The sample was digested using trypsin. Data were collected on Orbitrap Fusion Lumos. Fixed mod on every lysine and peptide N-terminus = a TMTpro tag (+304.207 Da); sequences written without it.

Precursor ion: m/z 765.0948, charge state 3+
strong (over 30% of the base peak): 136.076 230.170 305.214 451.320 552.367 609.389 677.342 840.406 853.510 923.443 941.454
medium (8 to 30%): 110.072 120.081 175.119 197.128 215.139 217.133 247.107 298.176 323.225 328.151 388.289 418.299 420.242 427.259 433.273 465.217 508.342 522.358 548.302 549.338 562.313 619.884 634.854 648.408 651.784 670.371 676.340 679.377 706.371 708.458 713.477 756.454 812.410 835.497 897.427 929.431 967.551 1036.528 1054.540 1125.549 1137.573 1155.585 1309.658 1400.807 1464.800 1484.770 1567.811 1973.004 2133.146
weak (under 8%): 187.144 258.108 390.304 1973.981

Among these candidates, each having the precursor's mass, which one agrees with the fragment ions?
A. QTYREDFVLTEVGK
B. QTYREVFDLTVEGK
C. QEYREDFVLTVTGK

Candidate C. The number of matched b and y ions is 3 for A, 3 for B and 8 for C.

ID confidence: confident
Marked peaks: imm(F) at 120.081, imm(Y) at 136.076, tag ion at 305.214, b1 at 433.273, y1 at 451.320, y2 at 508.342, b2 at 562.313, y3 at 609.389, b8-H2O(2+) at 677.342, y4 at 708.458, b6 at 1125.549, b9 at 1484.770, b10-H2O at 1567.811